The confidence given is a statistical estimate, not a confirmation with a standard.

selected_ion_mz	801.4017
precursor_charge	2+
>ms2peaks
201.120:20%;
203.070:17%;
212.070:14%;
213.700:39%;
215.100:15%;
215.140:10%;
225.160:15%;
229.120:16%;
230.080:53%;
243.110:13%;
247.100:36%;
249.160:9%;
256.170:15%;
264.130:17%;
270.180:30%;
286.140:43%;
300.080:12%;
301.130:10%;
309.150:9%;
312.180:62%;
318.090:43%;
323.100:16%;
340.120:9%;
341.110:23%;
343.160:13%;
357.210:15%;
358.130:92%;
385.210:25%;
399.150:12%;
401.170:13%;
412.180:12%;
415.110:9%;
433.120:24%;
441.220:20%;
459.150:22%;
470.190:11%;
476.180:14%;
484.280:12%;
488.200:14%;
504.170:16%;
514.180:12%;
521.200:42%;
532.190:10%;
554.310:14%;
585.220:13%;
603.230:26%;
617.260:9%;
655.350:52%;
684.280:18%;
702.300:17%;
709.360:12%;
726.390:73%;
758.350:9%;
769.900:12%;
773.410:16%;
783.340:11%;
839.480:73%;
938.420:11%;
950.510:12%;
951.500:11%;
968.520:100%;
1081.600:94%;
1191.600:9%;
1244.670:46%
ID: DNQYLELATLEHR
Match confidence: 0.99
Modifications: none
Elemental formula: C69H108N20O24
Calculated monoisotopic mass: 1600.7845 Da
Precursor error: +2.7 ppm
Bond coverage: 10 of 12
Protein: Mitochondrial potassium channel (Ccdc51, Q5PPN7)
Position in protein: 144-156
Taxon: Rattus norvegicus
Measured neutral mass: 1600.789 Da
What each peak is: 312.180 (y2) | 441.220 (y3) | 554.310 (y4) | 655.350 (y5) | 726.390 (y6) | 839.480 (y7) | 968.520 (y8) | 1081.600 (y9) | 1244.670 (y10) | 230.080 (b2) | 358.130 (b3) | 521.200 (b4) | 709.360 (y6-NH3) | 950.510 (y8-H2O) | 951.500 (y8-NH3) | 212.070 (b2-H2O) | 340.120 (b3-H2O) | 341.110 (b3-NH3) | 504.170 (b4-NH3) | 617.260 (b5-NH3) | 215.140 (internal TL) | 243.110 (internal NQ)

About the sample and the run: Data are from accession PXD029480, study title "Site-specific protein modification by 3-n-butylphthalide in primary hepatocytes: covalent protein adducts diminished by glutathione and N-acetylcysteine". The material is from Rattus norvegicus. Digest: trypsin. Which instrument? Q Exactive HF-X.